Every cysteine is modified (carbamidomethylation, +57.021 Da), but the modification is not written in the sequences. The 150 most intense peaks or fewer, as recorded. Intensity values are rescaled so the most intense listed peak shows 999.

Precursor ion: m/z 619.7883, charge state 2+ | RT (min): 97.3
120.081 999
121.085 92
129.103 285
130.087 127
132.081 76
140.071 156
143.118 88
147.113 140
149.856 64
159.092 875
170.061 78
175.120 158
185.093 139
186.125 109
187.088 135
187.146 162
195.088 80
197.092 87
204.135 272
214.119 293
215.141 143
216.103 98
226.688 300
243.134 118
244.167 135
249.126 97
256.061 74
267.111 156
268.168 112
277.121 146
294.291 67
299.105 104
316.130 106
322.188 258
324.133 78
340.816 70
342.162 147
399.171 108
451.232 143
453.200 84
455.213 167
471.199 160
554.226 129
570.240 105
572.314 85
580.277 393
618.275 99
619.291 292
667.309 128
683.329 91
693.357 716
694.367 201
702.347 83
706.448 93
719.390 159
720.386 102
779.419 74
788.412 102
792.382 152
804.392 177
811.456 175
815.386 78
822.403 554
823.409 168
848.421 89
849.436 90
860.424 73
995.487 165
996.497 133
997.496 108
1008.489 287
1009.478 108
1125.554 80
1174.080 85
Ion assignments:
y_1: 175.12
y_2: 322.19
y_3: 451.23
y_4: 580.28
y_5: 693.36
y_6: 822.40
y_7: 1008.49
y_6-H2O: 804.39
b_3-H2O: 399.17
internal EL-CO: 215.14
internal EL: 243.13
internal EF-CO: 249.13
internal EF: 277.12
internal WE: 316.13
Imm-F: 120.08
Imm-W: 159.09
Imm-F isotope: 121.09
y_6 isotope: 823.41
First choice: ETWELEEFR 99%
Elemental formula: C56H79N13O19
Theoretical neutral mass: 1237.5615 Da
Bond coverage: 7 of 8
Protein match: Ribosomal biogenesis protein LAS1L (LAS1L, Q9Y4W2)
Residues: 195-203

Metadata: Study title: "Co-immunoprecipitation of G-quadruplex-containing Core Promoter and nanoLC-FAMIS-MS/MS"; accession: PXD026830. The sample originates from Homo sapiens. The study asks how G-quadruplex structures in core promoter DNA influence transcription by identifying nuclear proteins that bind a biotin-labeled G4-forming core promoter DNA. Pull-downs with HEK293T nuclear extract were done with or without the G4-stabilizing ligand TMPyP4 (20 µM). Sample details: strain: HEK293T; material: nuclear extract; extract: pull-down with biotinylated G4-containing core promoter DNA; treatment: vehicle (DMSO). For digestion, trypsin was used. Peptides were fragmented with HCD and the spectra were recorded on Orbitrap Exploris 480.